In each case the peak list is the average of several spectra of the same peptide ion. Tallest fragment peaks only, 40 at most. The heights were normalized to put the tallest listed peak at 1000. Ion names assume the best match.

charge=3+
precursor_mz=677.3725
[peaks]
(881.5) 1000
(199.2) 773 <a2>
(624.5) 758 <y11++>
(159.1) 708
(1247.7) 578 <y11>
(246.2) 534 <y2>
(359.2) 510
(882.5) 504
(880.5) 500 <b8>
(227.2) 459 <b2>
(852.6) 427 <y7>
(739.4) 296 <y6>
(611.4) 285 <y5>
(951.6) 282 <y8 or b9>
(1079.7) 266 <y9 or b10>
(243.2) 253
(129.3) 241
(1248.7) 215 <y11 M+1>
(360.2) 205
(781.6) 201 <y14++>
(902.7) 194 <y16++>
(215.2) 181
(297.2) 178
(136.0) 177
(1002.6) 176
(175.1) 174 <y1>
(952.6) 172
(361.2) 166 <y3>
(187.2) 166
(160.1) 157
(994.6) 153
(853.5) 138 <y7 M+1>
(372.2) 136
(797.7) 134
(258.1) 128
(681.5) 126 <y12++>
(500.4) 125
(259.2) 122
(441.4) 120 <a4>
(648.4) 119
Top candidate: LLLEEANPAQVLQHIDAR, 99%
Elemental formula: C89H148N26O28
Calculated monoisotopic mass: 2029.0956 Da
Bond coverage: 11 of 17

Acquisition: This one is from Zea mays. The technique used to fragment the peptides was HCD. MS2 resolution: low (0.5 m/z tolerance).